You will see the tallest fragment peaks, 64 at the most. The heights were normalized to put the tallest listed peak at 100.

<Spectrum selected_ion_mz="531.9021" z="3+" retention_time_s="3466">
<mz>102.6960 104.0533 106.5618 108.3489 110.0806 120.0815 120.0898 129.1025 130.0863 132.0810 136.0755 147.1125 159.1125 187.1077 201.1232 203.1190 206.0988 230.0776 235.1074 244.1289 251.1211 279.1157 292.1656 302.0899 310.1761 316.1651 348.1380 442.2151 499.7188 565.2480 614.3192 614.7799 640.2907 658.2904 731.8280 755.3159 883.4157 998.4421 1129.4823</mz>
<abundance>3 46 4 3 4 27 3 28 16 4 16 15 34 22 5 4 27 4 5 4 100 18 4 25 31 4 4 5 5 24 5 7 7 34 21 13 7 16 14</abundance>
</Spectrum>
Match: MFSVMDKDNSEYK, almost certain, 99%
Modified residues: none; Bonds covered: 10 of 12; From protein: Transcriptional regulator (BSQ49_00880, A0A3Q8CWW5); Position in protein: 63-75; Organism: Liquorilactobacillus hordei; Order taken from the database: N9-E11
Peak identities:
251.1211 a2
104.0533 imm(M)
159.1125 int. SV-CO
658.2904 y11(2+)
310.1761 y2
129.1025 y1-H2O
120.0815 imm(F)
565.2480 y9(2+)
187.1077 int. SV
731.8280 y12(2+)
279.1157 b2
136.0755 imm(Y)
998.4421 y8
130.0863 y1-NH3
147.1125 y1
1129.4823 y9
755.3159 y6
614.7799 y10(2+)
883.4157 y7
640.2907 y5
499.7188 y8(2+)
442.2151 y7(2+)
235.1074 int. FS
292.1656 y2-H2O
230.0776 int. DN
348.1380 b3-H2O
244.1289 int. DK

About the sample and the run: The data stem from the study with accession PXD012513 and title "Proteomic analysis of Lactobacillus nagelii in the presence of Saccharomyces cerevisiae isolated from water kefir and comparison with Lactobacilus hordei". Sample conditions: organism: Liquorilactobacillus hordei; strain: TMW 1.1822; material: whole culture cells; treatment: none (single culture); time: 10 hour; medium: water kefir medium. Protease: trypsin. The fragmentation method was HCD, and the measurements were made on Q Exactive HF.